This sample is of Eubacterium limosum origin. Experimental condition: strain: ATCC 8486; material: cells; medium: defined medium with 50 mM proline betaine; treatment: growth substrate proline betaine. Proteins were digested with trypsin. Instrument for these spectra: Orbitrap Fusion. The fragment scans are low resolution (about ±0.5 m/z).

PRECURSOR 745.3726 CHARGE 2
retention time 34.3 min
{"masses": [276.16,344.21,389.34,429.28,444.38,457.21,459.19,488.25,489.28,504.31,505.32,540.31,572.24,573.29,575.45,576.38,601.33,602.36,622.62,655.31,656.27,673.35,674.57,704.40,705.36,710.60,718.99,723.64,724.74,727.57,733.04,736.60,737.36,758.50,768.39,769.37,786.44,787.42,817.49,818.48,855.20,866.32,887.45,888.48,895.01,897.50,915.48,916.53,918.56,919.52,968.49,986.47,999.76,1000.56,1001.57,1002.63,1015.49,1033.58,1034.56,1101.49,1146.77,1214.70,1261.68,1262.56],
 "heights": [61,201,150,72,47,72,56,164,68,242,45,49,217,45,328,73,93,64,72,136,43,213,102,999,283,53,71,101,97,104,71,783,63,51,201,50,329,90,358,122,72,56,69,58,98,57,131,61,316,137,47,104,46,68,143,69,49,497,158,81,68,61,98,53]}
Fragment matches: 276.16 is y2 | 389.34 is y3 | 504.31 is y4 | 575.45 is y5 | 704.40 is y6 | 817.49 is y7 | 918.56 is y8 | 1033.58 is y9 | 1146.77 is y10 | 1261.68 is y11 | 344.21 is b3 | 457.21 is b4 | 572.24 is b5 | 673.35 is b6 | 786.44 is b7 | 915.48 is b8 | 986.47 is b9 | 1101.49 is b10 | 1214.70 is b11 | 1015.49 is y9-H2O | 655.31 is b6-H2O | 768.39 is b7-H2O | 897.50 is b8-H2O | 968.49 is b9-H2O | 429.28 is a4 | 758.50 is a7 | 887.45 is a8 | 736.60 is prec-H2O++ | 505.32 is y4 iso1 | 573.29 is b5 iso1 | 576.38 is y5 iso1 | 656.27 is b6-H2O iso1 | 705.36 is y6 iso1 | 769.37 is b7-H2O iso1 | 787.42 is b7 iso1 | 818.48 is y7 iso1 | 916.53 is b8 iso1 | 919.52 is y8 iso1 | 1034.56 is y9 iso1 | 1262.56 is y11 iso1
Proposed sequence: IDDLDTIEADLTR (prob. 0.99)
Mods: none | Monoisotopic mass: 1488.7308 Da | Precursor mass error: -0.1 ppm | Matched intensity: 79% | Bonds covered: 10 of 12 | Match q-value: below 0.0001 | Residues whose order the peaks leave open: I1-D2, T12-R13